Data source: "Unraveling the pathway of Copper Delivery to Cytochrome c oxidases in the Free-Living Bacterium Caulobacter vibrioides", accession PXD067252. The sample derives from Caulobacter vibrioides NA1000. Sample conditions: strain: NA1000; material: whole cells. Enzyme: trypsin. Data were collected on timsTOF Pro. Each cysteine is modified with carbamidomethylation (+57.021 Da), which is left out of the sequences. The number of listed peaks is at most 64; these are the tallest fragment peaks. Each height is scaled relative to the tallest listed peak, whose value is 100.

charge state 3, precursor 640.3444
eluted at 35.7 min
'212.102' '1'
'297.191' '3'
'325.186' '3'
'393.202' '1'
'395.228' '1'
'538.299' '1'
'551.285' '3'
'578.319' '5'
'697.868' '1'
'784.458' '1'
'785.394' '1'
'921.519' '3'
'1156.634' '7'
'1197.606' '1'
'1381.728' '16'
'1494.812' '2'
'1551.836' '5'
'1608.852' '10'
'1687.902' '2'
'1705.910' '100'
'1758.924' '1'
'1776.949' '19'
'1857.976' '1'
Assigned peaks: {"y(3) +TFK": 395.228, "y(6) +LYI": 784.458, "y(7) +H": 921.519, "y(9)++ +PH": 578.319, "y(11) +PE": 1381.728, "y(12) +L": 1494.812, "y(13) +G": 1551.836, "y(14) +G": 1608.852, "y(15) +P": 1705.910, "y(16) +A": 1776.949, "b(7)": 538.299, "y(15)-H2O": 1687.902, "y(16)-H2O": 1758.924, "int(PGG)": 212.102, "int(PGGL)": 325.186, "int(PGGLPE)": 551.285}
Best hit: AAAPGGLPEPHHLYITFK - almost certain, 99%
PTMs: none | Formula: C91H135N23O23 | Error: +0.7 ppm | Intensity explained: 92% | Bonds covered: 10 of 17 | Source protein: Adapter for ClpXP proteolysis of tmRNA-tagged proteins SspB (sspB, A0A0H3C8F2) | Residues: 32-49 | Measured neutral mass: 1918.011 Da | Order taken from the database: P8-E9, P10-H11, L13-I15, T16-K18